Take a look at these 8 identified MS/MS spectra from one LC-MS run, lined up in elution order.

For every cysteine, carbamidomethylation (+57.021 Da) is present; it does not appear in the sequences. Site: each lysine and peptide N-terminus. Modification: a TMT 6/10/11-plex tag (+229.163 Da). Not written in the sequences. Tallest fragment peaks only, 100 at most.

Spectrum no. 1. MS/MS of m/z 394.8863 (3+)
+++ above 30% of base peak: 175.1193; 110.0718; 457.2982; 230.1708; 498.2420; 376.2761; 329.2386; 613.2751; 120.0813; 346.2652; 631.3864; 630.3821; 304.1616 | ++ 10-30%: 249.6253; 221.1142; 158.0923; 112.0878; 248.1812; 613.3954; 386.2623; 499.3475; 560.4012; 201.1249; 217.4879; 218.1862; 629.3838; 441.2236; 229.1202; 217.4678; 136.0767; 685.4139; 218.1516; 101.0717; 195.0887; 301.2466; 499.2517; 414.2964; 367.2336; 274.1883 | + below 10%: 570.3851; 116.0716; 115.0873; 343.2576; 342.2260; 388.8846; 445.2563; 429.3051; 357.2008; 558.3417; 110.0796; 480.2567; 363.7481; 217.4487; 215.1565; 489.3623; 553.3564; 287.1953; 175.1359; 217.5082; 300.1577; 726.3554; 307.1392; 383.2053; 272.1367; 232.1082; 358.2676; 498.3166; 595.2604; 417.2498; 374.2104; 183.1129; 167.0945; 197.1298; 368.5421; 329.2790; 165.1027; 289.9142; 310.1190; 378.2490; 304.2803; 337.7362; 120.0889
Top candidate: VQLDGHER
Reliability: firm, 99%
Lower-ranked matches: none found
Fragment annotation: 101.0717 [immonium Q] | 110.0718 [immonium H] | 112.0878 [immonium R-NH3] | 158.0923 [y1-NH3] | 167.0945 [int GH-CO] | 175.1193 [y1] | 195.0887 [int GH] | 201.1249 [int LD-CO] | 221.1142 [y3^2+] | 229.1202 [int LD] | 230.1708 [tag ion] | 249.6253 [y4^2+] | 301.2466 [a1] | 304.1616 [y2] | 307.1392 [y5^2+] | 329.2386 [b1] | 388.8846 [precursor-H2O^3+] | 429.3051 [a2] | 441.2236 [y3] | 457.2982 [b2] | 498.2420 [y4] | 553.3564 [b3-NH3] | 570.3851 [b3] | 595.2604 [y5-H2O] | 613.2751 [y5] | 685.4139 [b4] | 726.3554 [y6]

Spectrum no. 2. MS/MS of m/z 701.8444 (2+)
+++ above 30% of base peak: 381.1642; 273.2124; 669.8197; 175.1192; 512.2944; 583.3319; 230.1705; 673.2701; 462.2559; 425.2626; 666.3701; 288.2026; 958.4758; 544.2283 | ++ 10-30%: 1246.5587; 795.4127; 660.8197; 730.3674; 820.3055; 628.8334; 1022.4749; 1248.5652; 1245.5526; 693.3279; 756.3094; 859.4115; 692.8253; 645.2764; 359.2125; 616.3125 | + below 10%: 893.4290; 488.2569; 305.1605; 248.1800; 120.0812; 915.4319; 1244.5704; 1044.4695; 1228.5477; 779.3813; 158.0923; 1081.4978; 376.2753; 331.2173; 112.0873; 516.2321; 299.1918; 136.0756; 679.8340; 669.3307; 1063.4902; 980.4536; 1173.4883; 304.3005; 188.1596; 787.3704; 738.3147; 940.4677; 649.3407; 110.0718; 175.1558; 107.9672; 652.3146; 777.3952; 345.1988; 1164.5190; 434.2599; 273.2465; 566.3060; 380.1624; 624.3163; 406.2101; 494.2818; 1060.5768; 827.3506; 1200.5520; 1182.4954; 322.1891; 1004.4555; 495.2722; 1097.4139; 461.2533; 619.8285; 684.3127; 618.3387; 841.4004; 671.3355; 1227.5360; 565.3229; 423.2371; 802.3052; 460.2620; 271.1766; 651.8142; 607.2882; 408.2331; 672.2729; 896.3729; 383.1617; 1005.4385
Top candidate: EEQYNSTFR
Reliability: firm, 99%
Lower-ranked matches: none found
Fragment annotation: 112.0873 [immonium R-NH3] | 120.0812 [immonium F] | 136.0756 [immonium Y] | 158.0923 [y1-NH3] | 175.1192 [y1] | 230.1705 [tag ion] | 305.1605 [y2-NH3] | 322.1891 [y2] | 331.2173 [a1] | 359.2125 [b1] | 406.2101 [y3-NH3] | 423.2371 [y3] | 460.2620 [a2] | 488.2569 [b2] | 607.2882 [y5-NH3] | 616.3125 [b3] | 624.3163 [y5] | 692.8253 [precursor-H2O^2+] | 693.3279 [precursor-NH3^2+] | 779.3813 [b4] | 787.3704 [y6] | 893.4290 [b5] | 915.4319 [y7] | 980.4536 [b6] | 1044.4695 [y8] | 1063.4902 [b7-H2O] | 1081.4978 [b7] | 1228.5477 [b8]

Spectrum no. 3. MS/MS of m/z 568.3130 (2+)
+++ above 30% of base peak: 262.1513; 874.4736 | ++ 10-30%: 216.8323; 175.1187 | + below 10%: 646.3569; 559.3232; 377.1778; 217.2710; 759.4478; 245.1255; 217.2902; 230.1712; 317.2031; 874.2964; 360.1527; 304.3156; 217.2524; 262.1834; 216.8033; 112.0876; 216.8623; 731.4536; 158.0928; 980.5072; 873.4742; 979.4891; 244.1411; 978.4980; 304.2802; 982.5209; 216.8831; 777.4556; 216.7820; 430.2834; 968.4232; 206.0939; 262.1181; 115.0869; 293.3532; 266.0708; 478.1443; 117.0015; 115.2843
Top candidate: SLESIDSR
Reliability: firm, 99%
Lower-ranked matches: none found
Fragment annotation: 112.0876 [immonium R-NH3] | 158.0928 [y1-NH3] | 175.1187 [y1] | 230.1712 [tag ion] | 244.1411 [y2-H2O] | 245.1255 [y2-NH3] | 262.1513 [y2] | 317.2031 [b1] | 360.1527 [y3-NH3] | 377.1778 [y3] | 430.2834 [b2] | 559.3232 [b3] | 646.3569 [b4] | 731.4536 [a5] | 759.4478 [b5] | 874.4736 [b6]

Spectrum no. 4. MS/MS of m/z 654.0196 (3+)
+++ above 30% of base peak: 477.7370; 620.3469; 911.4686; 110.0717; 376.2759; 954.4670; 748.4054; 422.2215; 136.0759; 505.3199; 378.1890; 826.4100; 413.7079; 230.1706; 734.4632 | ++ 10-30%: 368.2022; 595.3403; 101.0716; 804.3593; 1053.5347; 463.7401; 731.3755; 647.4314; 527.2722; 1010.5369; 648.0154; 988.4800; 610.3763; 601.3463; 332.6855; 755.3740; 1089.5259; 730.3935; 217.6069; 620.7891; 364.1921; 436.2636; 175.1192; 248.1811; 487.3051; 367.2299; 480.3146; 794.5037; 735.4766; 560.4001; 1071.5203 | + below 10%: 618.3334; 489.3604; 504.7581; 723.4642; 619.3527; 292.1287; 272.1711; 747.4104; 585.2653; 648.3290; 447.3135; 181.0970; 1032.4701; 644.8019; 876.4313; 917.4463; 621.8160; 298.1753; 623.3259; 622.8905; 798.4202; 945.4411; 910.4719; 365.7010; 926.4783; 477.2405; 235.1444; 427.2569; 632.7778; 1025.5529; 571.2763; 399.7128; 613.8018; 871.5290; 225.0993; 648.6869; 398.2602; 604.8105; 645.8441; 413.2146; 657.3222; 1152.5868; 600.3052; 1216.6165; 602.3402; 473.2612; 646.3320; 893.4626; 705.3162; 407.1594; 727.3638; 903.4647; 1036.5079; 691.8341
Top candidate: QDSEDLATHSSALK
Reliability: firm, 99%
Lower-ranked matches: none found
Fragment annotation: 101.0716 [immonium Q] | 110.0717 [immonium H] | 230.1706 [tag ion] | 376.2759 [y1] | 427.2569 [y6-H2O^2+] | 436.2636 [y6^2+] | 473.2612 [b2] | 489.3604 [y2] | 560.4001 [y3] | 613.8018 [b9^2+] | 647.4314 [y4] | 648.0154 [precursor-H2O^3+] | 657.3222 [b10^2+] | 691.8341 [b11-H2O^2+] | 734.4632 [y5] | 804.3593 [b5] | 871.5290 [y6] | 917.4463 [b6] | 988.4800 [b7] | 1071.5203 [b8-H2O] | 1089.5259 [b8]

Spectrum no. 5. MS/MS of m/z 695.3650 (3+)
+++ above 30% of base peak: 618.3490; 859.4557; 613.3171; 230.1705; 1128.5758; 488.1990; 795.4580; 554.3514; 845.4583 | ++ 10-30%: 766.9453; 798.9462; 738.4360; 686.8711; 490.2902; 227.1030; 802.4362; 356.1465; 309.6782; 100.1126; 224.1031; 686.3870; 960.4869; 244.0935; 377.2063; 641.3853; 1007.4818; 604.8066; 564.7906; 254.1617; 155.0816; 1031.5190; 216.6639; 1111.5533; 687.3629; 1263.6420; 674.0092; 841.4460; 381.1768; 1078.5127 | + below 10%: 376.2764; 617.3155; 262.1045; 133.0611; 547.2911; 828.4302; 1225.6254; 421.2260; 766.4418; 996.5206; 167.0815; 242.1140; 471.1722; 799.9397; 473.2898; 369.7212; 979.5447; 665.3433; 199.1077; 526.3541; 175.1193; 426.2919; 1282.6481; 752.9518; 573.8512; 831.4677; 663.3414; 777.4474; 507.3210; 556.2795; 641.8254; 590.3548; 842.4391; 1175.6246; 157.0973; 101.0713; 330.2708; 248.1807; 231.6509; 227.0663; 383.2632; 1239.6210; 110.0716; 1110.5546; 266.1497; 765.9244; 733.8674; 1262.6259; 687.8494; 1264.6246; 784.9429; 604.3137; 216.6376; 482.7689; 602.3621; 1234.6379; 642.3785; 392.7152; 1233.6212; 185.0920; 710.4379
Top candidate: M(ox)LQPSGPPADKPEEN
Reliability: firm, 99%
Lower-ranked matches: none found
Fragment annotation: 101.0713 [immonium Q] | 133.0611 [y1] | 155.0816 [int GP] | 157.0973 [int PS-CO] | 167.0815 [int PS-H2O] | 185.0920 [int PS] | 199.1077 [int PE-CO] | 224.1031 [int PSG-H2O] | 227.1030 [int PE] | 230.1705 [tag ion] | 242.1140 [int PSG] | 244.0935 [y2-H2O] | 262.1045 [y2] | 266.1497 [int PPA] | 356.1465 [int PEE] | 377.2063 [b1] | 381.1768 [int PPAD] | 426.2919 [b2-CH4SO] | 471.1722 [y4-NH3] | 473.2898 [int DK] | 488.1990 [y4] | 490.2902 [b2] | 554.3514 [b3-CH4SO] | 556.2795 [y8-NH3^2+] | 564.7906 [y8^2+] | 590.3548 [a3] | 604.3137 [y9-H2O^2+] | 604.8066 [y9-NH3^2+] | 613.3171 [y9^2+] | 618.3490 [b3] | 641.3853 [int PADK] | 641.8254 [y10^2+] | 733.8674 [y12^2+] | 738.4360 [b5-CH4SO] | 795.4580 [b6-CH4SO] | 798.9462 [b11^2+] | 802.4362 [b5] | 828.4302 [y5-NH3] | 841.4460 [b6-H2O] | 845.4583 [y5] | 859.4557 [b6] | 960.4869 [y6] | 1031.5190 [y7] | 1110.5546 [y8-H2O] | 1111.5533 [y8-NH3] | 1128.5758 [y8] | 1175.6246 [b10-CH4SO] | 1225.6254 [y9] | 1239.6210 [b10] | 1282.6481 [y10]

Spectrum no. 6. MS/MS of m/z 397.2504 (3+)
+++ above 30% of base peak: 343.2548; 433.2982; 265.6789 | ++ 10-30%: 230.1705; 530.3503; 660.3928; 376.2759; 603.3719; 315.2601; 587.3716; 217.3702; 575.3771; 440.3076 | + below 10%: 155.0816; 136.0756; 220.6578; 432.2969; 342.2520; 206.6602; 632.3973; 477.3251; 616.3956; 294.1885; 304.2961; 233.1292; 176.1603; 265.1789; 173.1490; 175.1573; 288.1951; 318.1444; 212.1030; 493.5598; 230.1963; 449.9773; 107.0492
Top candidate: LPYGPGK
Reliability: firm, 99%
Lower-ranked matches: none found
Fragment annotation: 136.0756 [immonium Y] | 155.0816 [int GP] | 212.1030 [int GPG] | 230.1705 [tag ion] | 265.6789 [y3^2+] | 294.1885 [y4^2+] | 315.2601 [a1] | 318.1444 [int PYG] | 343.2548 [b1] | 376.2759 [y1] | 433.2982 [y2] | 440.3076 [b2] | 530.3503 [y3] | 575.3771 [a3] | 587.3716 [y4] | 603.3719 [b3] | 632.3973 [a4] | 660.3928 [b4]

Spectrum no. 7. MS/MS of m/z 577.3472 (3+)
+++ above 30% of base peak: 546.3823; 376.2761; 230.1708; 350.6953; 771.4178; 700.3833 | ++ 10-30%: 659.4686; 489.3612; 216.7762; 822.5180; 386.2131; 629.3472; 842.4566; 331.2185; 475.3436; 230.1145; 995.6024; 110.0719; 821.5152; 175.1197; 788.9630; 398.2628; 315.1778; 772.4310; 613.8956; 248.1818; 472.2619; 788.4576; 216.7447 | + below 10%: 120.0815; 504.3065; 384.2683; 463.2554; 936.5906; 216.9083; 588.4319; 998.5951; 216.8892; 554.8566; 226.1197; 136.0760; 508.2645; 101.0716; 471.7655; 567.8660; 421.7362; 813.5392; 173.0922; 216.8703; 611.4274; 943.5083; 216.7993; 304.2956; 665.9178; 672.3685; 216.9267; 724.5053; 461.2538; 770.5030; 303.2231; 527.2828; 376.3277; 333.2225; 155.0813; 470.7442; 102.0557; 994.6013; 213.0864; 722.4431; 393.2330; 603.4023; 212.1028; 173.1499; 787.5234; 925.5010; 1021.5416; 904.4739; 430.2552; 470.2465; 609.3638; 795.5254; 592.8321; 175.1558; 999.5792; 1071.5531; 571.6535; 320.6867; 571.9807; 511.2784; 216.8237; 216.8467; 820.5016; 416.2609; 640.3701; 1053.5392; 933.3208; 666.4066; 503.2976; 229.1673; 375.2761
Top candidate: AAQEAAATQLGLK
Reliability: firm, 99%
Lower-ranked matches: none found
Fragment annotation: 101.0716 [immonium Q] | 102.0557 [immonium E] | 230.1708 [tag ion] | 376.2761 [y1] | 489.3612 [y2] | 546.3823 [y3] | 629.3472 [b4] | 659.4686 [y4] | 700.3833 [b5] | 770.5030 [y5-NH3] | 771.4178 [b6] | 787.5234 [y5] | 842.4566 [b7] | 925.5010 [b8-H2O] | 943.5083 [b8] | 1071.5531 [b9]

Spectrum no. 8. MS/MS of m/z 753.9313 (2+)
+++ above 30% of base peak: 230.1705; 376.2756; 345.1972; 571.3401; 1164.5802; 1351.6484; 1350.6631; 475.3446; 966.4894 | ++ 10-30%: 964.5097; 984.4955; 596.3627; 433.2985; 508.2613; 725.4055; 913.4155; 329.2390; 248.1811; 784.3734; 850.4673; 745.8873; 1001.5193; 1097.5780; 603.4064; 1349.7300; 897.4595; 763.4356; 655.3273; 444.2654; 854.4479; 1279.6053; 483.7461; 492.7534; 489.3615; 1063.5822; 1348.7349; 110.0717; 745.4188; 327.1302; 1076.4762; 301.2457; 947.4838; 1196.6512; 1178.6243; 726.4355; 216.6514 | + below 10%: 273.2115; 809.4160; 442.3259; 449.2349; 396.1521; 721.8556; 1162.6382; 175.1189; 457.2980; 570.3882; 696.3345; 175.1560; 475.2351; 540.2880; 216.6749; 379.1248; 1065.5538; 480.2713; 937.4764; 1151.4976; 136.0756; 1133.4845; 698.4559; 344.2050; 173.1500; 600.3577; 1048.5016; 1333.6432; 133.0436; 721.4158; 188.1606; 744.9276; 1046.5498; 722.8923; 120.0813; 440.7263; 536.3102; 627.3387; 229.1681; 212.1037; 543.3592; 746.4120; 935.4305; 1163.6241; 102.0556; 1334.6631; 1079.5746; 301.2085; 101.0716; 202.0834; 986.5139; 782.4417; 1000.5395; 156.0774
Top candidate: VLQQLCCK
Reliability: good, 90%
Lower-ranked matches: none found
Fragment annotation: 101.0716 [immonium Q] | 133.0436 [immonium C(cam)] | 230.1705 [tag ion] | 301.2457 [a1] | 329.2390 [b1] | 376.2756 [y1] | 442.3259 [b2] | 536.3102 [y2] | 570.3882 [b3] | 696.3345 [y3] | 744.9276 [precursor-H2O^2+] | 745.4188 [precursor-NH3^2+] | 809.4160 [y4] | 937.4764 [y5] | 1048.5016 [y6-NH3] | 1065.5538 [y6] | 1178.6243 [y7]
Probably mixed in: DYFEEYGK [z=2] - 433.2985 [y2] | 508.2613 [b2] | 596.3627 [y3] | 655.3273 [b3] | 725.4055 [y4] | 784.3734 [b4] | 854.4479 [y5] | 913.4155 [b5] | 1001.5193 [y6] | 1076.4762 [b6] | 1164.5802 [y7]

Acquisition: Sample: Rattus norvegicus. Experimental condition: material: adenohypophysis; multiplexed conditions: negative control and GnRH (gonadorelin) treated. Proteins were cut into peptides with trypsin. MS instrument: Q Exactive HF | fragmentation: HCD.